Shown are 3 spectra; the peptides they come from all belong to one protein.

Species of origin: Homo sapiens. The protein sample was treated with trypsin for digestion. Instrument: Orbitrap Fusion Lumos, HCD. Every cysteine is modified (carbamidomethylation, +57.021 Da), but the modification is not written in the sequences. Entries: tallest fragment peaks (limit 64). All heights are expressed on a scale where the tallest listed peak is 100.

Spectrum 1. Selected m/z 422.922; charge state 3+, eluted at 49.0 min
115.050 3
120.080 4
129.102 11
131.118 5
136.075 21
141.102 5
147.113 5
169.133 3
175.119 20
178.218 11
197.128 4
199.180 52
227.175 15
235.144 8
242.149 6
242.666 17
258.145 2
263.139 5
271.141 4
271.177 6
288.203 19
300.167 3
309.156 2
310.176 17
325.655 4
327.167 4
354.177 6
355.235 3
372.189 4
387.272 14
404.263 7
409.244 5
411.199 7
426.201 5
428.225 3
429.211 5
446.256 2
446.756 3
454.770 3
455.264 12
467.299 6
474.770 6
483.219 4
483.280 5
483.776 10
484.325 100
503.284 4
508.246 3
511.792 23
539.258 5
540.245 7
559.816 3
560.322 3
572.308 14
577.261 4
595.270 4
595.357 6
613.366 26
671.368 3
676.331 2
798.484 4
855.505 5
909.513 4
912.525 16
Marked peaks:
- 175.119: y1
- 288.203: y2
- 387.272: y3
- 484.325: y4
- 242.666: y4^2+
- 613.366: y5
- 855.505: y6
- 912.525: y7
- 227.175: b2
- 355.235: b3
- 271.177: y2-NH3
- 467.299: y4-NH3
- 595.357: y5-H2O
- 511.792: y8-H2O^2+
- 199.180: a2
- 169.133: int(PV-CO)
- 197.128: int(PV)
- 242.149: int(LQ)
- 300.167: int(GK(gg))
- 354.177: int(K(gg)E-H2O)
- 372.189: int(K(gg)E)
- 411.199: int(GK(gg)E-H2O)
- 428.225: int(QGK(gg))
- 429.211: int(GK(gg)E)
Ranking:
1) LLQGK(gg)EPVIR (confidence 99%)

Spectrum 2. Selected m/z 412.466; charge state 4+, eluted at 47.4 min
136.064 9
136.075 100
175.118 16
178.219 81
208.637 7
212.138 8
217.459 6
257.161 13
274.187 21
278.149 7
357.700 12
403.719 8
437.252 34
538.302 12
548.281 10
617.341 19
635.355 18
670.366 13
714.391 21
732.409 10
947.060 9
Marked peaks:
- 175.118: y1
- 274.187: y2
- 437.252: y3
- 538.302: y4
- 635.355: y5
- 732.409: y6
- 257.161: y2-NH3
- 617.341: y5-H2O
- 714.391: y6-H2O
- 357.700: y6-H2O^2+
- 136.075: imm(Y)
Ranking:
1) YPFHK(gg)QPPTYVR (confidence 99%)

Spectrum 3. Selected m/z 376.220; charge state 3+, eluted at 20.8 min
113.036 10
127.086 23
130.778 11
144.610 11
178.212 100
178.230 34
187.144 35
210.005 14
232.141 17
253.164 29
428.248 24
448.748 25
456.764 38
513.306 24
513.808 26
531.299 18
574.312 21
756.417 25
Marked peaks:
- 232.141: y2
- 531.299: y4
- 756.417: y6
- 456.764: y7^2+
- 513.306: y8^2+
- 187.144: a2
- 513.808: y8^2+ isotope
Ranking:
1) TLRPQGK(gg)GR (confidence 99%)

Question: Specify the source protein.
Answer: Lipase maturation factor 2 (LMF2, Q9BU23).

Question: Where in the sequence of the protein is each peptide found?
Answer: TLRPQGKGR (45-53), LLQGKEPVIR (529-538), YPFHKQPPTYVR (547-558).

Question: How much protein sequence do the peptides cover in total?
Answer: Coverage 4% (31/707 residues).